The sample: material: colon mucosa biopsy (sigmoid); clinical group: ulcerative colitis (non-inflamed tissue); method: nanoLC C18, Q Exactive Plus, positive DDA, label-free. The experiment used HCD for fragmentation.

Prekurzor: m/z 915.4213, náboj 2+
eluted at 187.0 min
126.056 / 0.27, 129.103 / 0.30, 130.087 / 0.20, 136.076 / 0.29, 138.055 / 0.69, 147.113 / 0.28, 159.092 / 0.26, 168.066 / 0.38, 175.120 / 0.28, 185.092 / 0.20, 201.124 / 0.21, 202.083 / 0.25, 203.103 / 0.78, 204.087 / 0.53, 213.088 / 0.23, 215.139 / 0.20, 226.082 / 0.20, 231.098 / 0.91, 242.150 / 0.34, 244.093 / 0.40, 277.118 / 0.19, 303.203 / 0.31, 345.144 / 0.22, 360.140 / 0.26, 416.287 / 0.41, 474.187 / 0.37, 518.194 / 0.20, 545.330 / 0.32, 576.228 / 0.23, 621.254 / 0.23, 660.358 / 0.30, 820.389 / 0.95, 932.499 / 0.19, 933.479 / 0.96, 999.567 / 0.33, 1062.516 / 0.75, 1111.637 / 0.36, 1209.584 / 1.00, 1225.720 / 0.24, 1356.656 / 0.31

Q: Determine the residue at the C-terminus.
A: Lysine [K].

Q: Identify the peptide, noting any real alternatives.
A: TEENFFEIC(+57.02)DELGVK
Confidence in the match: 0.99

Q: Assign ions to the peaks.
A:
129.103: y1-H2O
130.087: y1-NH3
147.113: y1
203.103: a2
213.088: b2-H2O
226.082: int EN-H2O
231.098: b2
244.093: int EN
277.118: int FE
303.203: y3
360.140: b3
416.287: y4
474.187: b4
518.194: int EIC(+57.02)D
545.330: y5
621.254: b5
660.358: y6
820.389: y7
933.479: y8
1062.516: y9
1209.584: y10
1356.656: y11

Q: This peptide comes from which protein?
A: Heterogeneous nuclear ribonucleoprotein L (HNRNPL, P14866), residues 513 to 527.

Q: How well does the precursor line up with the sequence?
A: Taking 915.4167 as the calculated m/z, the error equals +5.0 ppm.

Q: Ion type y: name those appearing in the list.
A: y1, y3, y4, y5, y6, y7, y8, y9, y10 and y11.

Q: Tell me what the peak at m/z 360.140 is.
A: m/z 360.140 represents b3, namely the first 3 residues (TEE), charge 1+.